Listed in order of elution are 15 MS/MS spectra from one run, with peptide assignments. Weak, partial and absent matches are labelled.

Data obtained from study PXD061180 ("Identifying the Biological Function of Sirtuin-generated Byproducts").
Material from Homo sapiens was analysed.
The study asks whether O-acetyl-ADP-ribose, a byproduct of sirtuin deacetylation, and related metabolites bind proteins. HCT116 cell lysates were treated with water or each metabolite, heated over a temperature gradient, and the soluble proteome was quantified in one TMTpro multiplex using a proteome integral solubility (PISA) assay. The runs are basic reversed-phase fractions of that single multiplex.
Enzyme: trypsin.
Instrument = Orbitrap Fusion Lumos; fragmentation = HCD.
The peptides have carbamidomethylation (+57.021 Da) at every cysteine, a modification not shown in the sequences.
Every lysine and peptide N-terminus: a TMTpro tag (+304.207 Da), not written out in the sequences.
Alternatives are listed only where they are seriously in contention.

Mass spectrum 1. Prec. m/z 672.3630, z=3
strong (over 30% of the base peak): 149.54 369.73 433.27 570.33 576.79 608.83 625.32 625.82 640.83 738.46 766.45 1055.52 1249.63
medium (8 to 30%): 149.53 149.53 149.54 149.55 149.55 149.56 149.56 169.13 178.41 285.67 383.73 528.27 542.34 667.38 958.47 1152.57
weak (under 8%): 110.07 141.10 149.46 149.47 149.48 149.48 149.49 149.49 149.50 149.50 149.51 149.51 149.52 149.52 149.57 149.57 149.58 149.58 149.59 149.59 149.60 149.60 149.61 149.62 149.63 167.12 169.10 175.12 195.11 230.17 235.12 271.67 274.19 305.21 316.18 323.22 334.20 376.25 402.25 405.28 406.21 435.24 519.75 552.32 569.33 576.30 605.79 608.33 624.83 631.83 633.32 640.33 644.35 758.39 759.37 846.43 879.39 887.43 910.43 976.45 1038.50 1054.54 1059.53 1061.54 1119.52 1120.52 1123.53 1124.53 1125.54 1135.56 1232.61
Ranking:
1. QHPVPPPAQN[Deamidated]QNQVR	80%
2. QHPVPPPAQ[Deamidated]NQNQVR	15%
Localization is not certain.
Annotation, taking the likeliest candidate: 110.07: imm. H; 141.10: internal PA-CO; 167.12: internal PP-CO; 169.10: internal PA; 175.12: y1; 195.11: internal PP; 235.12: internal HP; 274.19: y2; 285.67: b2++; 305.21: cleaved tag; 334.20: b3++; 383.73: b4++; 402.25: y3; 405.28: a1; 433.27: b1; 519.75: y9-NH3++; 528.27: y9++; 542.34: a2; 552.32: b2-H2O; 570.33: b2; 576.79: y10++; 625.32: y11++; 625.82: y11++ isotope; 644.35: y5; 667.38: b3; 738.46: a4; 759.37: y6; 766.45: b4; 887.43: y7; 958.47: y8; 1038.50: y9-NH3; 1055.52: y9; 1135.56: y10-NH3; 1152.57: y10; 1232.61: y11-NH3; 1249.63: y11

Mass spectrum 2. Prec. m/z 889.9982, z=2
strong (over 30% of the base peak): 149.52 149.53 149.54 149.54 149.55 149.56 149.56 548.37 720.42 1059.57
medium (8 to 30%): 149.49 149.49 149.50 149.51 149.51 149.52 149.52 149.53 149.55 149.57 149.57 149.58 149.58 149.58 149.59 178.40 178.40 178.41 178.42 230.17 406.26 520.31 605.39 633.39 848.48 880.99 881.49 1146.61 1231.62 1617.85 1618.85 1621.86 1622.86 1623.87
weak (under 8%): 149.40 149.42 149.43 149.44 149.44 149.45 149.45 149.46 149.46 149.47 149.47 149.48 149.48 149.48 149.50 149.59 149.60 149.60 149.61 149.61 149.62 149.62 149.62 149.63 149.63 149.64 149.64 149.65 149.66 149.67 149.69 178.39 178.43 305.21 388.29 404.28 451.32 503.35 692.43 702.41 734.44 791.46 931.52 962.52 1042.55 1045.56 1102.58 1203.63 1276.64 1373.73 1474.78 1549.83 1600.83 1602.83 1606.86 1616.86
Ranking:
1. TNLSPNGGGEPK	99%
Theoretical neutral mass: 1777.9820 Da
Termini: one end was not made by the enzyme
Annotation: 305.21: cleaved tag; 406.26: b1; 451.32: y1; 520.31: b2; 548.37: y2; 605.39: a3; 633.39: b3; 692.43: a4; 702.41: b4-H2O; 720.42: b4; 734.44: y4; 791.46: y5; 848.48: y6; 880.99: parent-H2O++; 881.49: parent-NH3++; 931.52: b6; 962.52: y7; 1042.55: y8-NH3; 1045.56: b8; 1059.57: y8; 1102.58: b9; 1146.61: y9; 1203.63: a10; 1231.62: b10; 1373.73: y11

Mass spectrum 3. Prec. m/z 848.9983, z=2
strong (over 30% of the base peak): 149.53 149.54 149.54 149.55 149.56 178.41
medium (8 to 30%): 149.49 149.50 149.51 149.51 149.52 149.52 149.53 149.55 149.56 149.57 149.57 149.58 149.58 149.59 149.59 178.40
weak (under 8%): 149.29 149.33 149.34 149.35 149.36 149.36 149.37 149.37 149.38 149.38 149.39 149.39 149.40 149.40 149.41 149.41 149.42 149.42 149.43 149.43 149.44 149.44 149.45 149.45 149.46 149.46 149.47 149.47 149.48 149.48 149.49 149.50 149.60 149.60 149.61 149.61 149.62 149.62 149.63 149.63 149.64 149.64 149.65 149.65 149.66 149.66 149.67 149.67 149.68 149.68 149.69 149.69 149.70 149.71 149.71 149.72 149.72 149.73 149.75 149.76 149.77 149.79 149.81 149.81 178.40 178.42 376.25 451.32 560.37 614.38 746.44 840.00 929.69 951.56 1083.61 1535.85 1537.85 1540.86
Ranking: none found

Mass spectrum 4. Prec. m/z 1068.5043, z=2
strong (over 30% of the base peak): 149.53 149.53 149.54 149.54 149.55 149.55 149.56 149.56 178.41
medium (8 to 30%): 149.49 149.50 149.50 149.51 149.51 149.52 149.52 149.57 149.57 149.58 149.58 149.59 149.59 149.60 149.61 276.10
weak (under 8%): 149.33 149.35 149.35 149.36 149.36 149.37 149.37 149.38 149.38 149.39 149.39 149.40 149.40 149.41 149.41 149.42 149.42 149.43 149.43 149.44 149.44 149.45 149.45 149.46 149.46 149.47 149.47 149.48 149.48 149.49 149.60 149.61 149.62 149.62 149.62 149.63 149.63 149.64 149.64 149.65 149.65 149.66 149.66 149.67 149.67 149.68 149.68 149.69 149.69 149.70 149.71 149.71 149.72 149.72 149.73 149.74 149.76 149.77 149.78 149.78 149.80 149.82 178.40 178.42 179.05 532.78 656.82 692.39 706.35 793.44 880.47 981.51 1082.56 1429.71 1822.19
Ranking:
1. QTSATSTTM[Oxidation]TVMATGAPC	25%
Annotation: 179.05: y1; 276.10: y2; 692.39: b4; 793.44: b5; 880.47: b6; 981.51: b7; 1082.56: b8; 1429.71: b11

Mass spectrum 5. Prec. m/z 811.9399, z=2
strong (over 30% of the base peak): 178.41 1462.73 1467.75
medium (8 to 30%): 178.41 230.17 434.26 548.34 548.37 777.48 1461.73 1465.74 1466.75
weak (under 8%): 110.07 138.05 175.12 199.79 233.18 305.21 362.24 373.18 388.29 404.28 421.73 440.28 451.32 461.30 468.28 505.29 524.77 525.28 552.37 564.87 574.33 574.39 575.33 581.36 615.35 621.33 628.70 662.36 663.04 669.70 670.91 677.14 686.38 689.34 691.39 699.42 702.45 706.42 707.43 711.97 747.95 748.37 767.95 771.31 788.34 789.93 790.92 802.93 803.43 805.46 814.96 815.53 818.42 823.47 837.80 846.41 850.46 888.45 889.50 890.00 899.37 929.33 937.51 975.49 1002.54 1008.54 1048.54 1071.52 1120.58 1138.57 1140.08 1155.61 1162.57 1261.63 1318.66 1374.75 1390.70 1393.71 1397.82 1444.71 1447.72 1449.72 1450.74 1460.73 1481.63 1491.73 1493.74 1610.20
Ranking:
1. YFACPQTK	65%
Annotation: 305.21: cleaved tag; 440.28: a1; 451.32: y1; 468.28: b1; 552.37: y2; 615.35: b2; 686.38: b3; 777.48: y4; 803.43: parent-NH3++; 818.42: a4; 846.41: b4; 937.51: y5; 1008.54: y6; 1071.52: b6; 1155.61: y7

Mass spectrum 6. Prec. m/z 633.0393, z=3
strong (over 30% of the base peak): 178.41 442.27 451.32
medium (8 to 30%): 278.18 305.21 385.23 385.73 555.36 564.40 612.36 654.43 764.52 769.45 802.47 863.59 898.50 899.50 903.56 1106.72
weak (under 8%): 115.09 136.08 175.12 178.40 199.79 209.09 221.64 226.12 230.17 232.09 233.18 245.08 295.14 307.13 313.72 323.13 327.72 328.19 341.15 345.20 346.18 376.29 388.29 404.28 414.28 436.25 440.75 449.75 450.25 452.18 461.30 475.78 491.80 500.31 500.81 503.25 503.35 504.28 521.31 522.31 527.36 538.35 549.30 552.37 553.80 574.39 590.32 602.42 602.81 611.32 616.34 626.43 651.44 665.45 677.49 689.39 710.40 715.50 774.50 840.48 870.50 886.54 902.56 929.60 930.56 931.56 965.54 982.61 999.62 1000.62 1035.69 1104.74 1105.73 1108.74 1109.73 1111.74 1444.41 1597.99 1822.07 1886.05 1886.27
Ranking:
1. HLVDEPQN[Ammonia-loss]LIK	55%
2. HLVDEPQ[Ammonia-loss]NLIK	20%
Localization is not certain.
Annotation, taking the likeliest candidate: 221.64: b1++; 278.18: b2++; 305.21: cleaved tag; 323.13: internal PQN[Ammonia-loss]; 327.72: b3++; 328.19: internal LVD; 385.23: b4++; 414.28: a1; 440.75: b5-H2O++; 442.27: b1; 449.75: b5++; 451.32: y1; 452.18: internal EPQN[Ammonia-loss]; 491.80: y6-NH3++; 500.31: y6++; 527.36: a2; 549.30: internal PQN[Ammonia-loss]LI; 555.36: b2; 564.40: y2; 626.43: a3; 654.43: b3; 677.49: y3; 769.45: b4; 774.50: y4; 870.50: a5; 898.50: b5; 902.56: y5; 999.62: y6

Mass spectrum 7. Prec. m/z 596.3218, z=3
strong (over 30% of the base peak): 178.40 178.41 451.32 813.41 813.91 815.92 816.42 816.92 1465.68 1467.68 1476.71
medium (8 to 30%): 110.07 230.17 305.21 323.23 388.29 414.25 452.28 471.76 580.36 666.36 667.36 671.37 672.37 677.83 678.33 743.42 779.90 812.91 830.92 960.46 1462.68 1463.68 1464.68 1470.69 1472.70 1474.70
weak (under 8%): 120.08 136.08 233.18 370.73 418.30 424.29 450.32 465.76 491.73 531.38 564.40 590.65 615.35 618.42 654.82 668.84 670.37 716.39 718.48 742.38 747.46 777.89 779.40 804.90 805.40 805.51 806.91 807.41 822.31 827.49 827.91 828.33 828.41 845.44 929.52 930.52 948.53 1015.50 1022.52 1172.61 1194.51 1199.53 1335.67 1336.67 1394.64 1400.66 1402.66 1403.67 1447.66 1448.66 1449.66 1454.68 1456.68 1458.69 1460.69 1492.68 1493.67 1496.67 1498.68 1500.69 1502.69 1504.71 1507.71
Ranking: none found

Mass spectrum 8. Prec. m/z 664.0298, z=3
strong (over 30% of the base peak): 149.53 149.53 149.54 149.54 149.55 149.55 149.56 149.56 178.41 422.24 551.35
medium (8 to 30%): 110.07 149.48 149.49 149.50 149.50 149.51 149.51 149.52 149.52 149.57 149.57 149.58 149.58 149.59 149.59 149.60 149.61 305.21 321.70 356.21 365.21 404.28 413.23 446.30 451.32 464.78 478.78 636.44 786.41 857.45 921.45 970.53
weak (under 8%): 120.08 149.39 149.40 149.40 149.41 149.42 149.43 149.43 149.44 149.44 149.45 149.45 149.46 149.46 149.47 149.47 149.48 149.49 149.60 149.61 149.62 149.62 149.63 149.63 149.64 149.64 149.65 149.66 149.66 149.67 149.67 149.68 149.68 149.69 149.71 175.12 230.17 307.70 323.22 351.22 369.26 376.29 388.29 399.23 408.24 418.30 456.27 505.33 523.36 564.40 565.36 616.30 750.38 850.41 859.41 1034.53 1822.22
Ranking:
1. ISHSNIIAGITGM[Oxidation]AER	65%
Annotation: 110.07: imm. H; 175.12: y1; 305.21: cleaved tag; 321.70: b3++; 356.21: b4-H2O++; 365.21: b4++; 413.23: b5-H2O++; 418.30: b1; 422.24: b5++; 478.78: b6++; 505.33: b2; 616.30: y6-CH4SO; 786.41: y8-CH4SO; 850.41: y8; 857.45: y9-CH4SO; 921.45: y9; 970.53: y10-CH4SO; 1034.53: y10

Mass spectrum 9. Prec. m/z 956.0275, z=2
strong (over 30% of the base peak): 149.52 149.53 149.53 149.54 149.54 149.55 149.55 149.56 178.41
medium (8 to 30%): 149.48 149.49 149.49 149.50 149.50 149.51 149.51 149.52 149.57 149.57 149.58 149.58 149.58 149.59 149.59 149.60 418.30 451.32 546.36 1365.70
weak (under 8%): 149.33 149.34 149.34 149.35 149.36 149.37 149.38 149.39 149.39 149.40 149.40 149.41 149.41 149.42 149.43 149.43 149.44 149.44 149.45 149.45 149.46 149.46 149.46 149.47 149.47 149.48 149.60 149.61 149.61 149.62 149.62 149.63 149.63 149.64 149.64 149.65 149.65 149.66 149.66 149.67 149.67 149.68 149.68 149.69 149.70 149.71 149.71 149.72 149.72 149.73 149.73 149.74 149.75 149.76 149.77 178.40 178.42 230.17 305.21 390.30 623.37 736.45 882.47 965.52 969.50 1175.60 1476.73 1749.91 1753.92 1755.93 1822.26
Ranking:
1. LQPTW[Oxidation]NDLGDK	30%
2. LQP[Oxidation]TWNDLGDK	10%
Localization is not certain.
Annotation, taking the likeliest candidate: 305.21: cleaved tag; 390.30: a1; 418.30: b1; 451.32: y1; 546.36: b2; 623.37: y3; 736.45: y4; 965.52: y6; 1175.60: b7; 1365.70: y9; 1476.73: y10-NH3

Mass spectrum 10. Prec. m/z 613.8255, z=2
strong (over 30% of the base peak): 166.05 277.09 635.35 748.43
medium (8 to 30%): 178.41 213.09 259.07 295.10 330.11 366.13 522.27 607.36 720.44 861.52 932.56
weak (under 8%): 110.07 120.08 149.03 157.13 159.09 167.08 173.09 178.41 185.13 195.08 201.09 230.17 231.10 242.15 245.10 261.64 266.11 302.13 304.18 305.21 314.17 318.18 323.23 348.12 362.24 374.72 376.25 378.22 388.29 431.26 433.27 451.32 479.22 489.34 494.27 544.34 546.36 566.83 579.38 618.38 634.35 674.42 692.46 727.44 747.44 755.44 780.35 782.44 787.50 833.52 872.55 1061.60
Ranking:
1. GCLLIAEM[Oxidation]	99%
Theoretical neutral mass: 1225.6371 Da
Termini: one end was not made by the enzyme
Annotation: 157.13: internal IA-CO; 166.05: y1; 173.09: internal AE-CO; 185.13: internal IA; 201.09: internal AE; 231.10: y2-CH4SO; 277.09: y2-H2O; 295.10: y2; 302.13: y3-CH4SO; 305.21: cleaved tag; 314.17: internal IAE; 348.12: y3-H2O; 362.24: b1; 366.13: y3; 479.22: y4; 494.27: a2; 522.27: b2; 607.36: a3; 635.35: b3; 720.44: a4; 748.43: b4; 833.52: a5; 861.52: b5; 932.56: b6; 1061.60: b7

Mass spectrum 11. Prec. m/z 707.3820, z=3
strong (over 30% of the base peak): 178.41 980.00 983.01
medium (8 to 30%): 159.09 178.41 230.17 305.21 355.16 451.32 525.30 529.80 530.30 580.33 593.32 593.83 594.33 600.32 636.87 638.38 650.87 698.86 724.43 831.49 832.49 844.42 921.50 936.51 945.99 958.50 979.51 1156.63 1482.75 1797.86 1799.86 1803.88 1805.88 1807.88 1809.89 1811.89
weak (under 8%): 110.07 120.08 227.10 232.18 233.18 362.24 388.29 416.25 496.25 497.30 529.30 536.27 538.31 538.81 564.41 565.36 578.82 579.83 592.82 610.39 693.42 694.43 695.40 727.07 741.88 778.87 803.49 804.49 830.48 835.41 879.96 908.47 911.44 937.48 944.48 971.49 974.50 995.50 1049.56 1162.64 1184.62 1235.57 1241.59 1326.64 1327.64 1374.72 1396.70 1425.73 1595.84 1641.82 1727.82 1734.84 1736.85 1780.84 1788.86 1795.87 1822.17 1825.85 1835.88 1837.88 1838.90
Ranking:
1. GYLGPEQLPDCLK with a sodium ion in place of a proton (+21.982 Da) (unlocalised)	40%
Annotation: 305.21: cleaved tag; 362.24: b1; 451.32: y1; 497.30: a2; 525.30: b2; 564.41: y2; 600.32: y7++; 610.39: a3; 638.38: b3; 695.40: b4; 724.43: y3; 741.88: y10++; 844.42: y4-NH3; 879.96: y12++; 921.50: b6; 958.50: y5; 1049.56: b7; 1162.64: b8; 1396.70: b10; 1425.73: y9; 1482.75: y10; 1595.84: y11

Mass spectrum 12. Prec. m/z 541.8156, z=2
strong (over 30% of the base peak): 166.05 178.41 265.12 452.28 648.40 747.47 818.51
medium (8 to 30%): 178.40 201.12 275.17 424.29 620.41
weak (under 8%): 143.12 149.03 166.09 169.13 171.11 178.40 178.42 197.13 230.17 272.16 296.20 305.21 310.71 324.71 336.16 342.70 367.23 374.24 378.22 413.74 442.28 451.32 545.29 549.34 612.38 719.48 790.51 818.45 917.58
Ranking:
1. FPVVAVM[Oxidation]	99%
Theoretical neutral mass: 1081.6166 Da
Termini: one end was not made by the enzyme
Annotation: 143.12: internal VA-CO; 166.05: y1; 169.13: internal PV-CO; 171.11: internal VA; 197.13: internal PV; 201.12: y2-CH4SO; 265.12: y2; 272.16: y3-CH4SO; 296.20: internal PVV; 305.21: cleaved tag; 336.16: y3; 367.23: internal PVVA; 424.29: a1; 452.28: b1; 549.34: b2; 620.41: a3; 648.40: b3; 719.48: a4; 747.47: b4; 790.51: a5; 818.51: b5; 917.58: b6

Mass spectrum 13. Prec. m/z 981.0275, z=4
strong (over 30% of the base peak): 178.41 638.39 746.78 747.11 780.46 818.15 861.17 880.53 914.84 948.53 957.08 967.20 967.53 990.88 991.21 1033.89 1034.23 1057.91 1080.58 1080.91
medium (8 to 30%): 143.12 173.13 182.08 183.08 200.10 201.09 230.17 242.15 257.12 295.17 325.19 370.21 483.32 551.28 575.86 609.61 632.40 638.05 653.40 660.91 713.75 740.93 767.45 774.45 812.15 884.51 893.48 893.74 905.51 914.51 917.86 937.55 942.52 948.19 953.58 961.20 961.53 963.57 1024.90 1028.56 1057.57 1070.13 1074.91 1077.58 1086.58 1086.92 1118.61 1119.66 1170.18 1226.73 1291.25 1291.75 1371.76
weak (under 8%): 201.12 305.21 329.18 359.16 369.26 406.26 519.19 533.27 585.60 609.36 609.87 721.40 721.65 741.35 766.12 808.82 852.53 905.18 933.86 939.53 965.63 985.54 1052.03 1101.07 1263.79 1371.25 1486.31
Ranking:
1. KVEGQLGCKPEVTIECTGAEASIQAGIY	99%
Theoretical neutral mass: 3920.0845 Da
Termini: one end was not made by the enzyme
Annotation: 182.08: y1; 242.15: internal AGI; 257.12: internal QAG; 295.17: y2; 305.21: cleaved tag; 329.18: internal SIQ; 359.16: internal TGAE; 369.26: b1++; 370.21: internal IQAG; 483.32: b3++; 551.28: y5; 575.86: b5++; 632.40: b6++; 638.39: b9+++; 660.91: b7++; 713.75: b11+++; 740.93: b8++; 746.78: b12+++; 747.11: b12+++ isotope; 780.46: b13+++; 818.15: b14+++; 861.17: b15+++; 914.51: b16+++; 914.84: b16+++ isotope; 948.19: b17+++; 948.53: b17+++ isotope; 957.08: b9++; 965.63: b3; 967.20: b18+++; 967.53: b18+++ isotope; 990.88: b19+++; 991.21: b19+++ isotope; 1033.89: b20+++; 1034.23: b20+++ isotope; 1057.57: b21+++; 1057.91: b21+++ isotope; 1070.13: b11++; 1086.58: b22+++; 1086.92: b22+++ isotope; 1119.66: b12++; 1170.18: b13++; 1226.73: b14++; 1263.79: b6; 1291.25: b15++; 1291.75: b15++ isotope; 1371.25: b16++; 1371.76: b16++ isotope

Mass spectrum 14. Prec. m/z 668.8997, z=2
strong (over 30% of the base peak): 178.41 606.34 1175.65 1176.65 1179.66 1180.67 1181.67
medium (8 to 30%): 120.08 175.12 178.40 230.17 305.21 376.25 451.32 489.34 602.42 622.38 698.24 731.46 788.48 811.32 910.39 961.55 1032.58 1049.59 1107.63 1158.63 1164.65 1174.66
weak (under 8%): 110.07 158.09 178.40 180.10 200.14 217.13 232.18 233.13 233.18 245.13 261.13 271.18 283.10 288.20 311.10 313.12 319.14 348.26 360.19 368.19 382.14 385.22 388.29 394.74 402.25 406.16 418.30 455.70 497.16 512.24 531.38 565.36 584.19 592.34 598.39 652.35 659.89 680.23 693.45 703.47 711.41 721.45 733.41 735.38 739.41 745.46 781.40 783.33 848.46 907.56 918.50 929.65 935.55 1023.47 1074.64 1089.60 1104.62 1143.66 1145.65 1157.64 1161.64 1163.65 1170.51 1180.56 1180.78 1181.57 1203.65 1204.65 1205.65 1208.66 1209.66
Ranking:
1. ALLEGFNIR	99%
Theoretical neutral mass: 1335.7835 Da
Termini: one end was not made by the enzyme
Annotation: 120.08: imm. F; 158.09: y1-NH3; 175.12: y1; 271.18: y2-NH3; 288.20: y2; 305.21: cleaved tag; 319.14: internal GFN; 348.26: a1; 368.19: y6++; 376.25: b1; 385.22: y3-NH3; 402.25: y3; 489.34: b2; 602.42: b3; 606.34: y5; 659.89: parent-H2O++; 703.47: a4; 731.46: b4; 735.38: y6; 788.48: b5; 848.46: y7; 907.56: a6; 935.55: b6; 961.55: y8; 1049.59: b7; 1145.65: b8-NH3

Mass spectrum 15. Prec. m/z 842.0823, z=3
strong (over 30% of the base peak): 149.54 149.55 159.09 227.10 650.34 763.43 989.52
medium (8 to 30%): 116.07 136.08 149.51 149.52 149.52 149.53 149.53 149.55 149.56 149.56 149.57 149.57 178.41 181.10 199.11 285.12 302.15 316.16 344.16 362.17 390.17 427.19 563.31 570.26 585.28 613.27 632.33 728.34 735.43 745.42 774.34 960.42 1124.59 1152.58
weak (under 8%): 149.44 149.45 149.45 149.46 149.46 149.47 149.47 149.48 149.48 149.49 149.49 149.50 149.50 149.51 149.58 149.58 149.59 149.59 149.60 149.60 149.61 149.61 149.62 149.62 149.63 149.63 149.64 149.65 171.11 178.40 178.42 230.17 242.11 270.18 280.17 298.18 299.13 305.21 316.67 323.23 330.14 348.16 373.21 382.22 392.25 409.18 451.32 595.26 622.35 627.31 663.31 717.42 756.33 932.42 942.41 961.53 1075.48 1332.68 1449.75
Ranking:
1. SGNSLPEYPTVPSYPGSGQWP	99%
Theoretical neutral mass: 2523.2243 Da
Termini: one end was not made by the enzyme
Annotation: 116.07: y1; 136.08: imm. Y; 159.09: imm. W; 242.11: internal PGS; 280.17: internal SLP-H2O; 298.18: internal SLP; 299.13: internal PGSG; 302.15: y2; 305.21: cleaved tag; 330.14: internal PSY-H2O; 344.16: internal YPT-H2O; 348.16: internal PSY; 362.17: internal YPT; 390.17: internal PEY; 392.25: b1; 427.19: internal PGSGQ; 563.31: b3; 613.27: y6-H2O; 622.35: a4; 632.33: b4-H2O; 650.34: b4; 728.34: y7; 735.43: a5; 745.42: b5-H2O; 763.43: b5; 960.42: y9-H2O; 961.53: a7; 989.52: b7; 1075.48: y10; 1124.59: a8; 1152.58: b8; 1332.68: b10-H2O; 1449.75: b11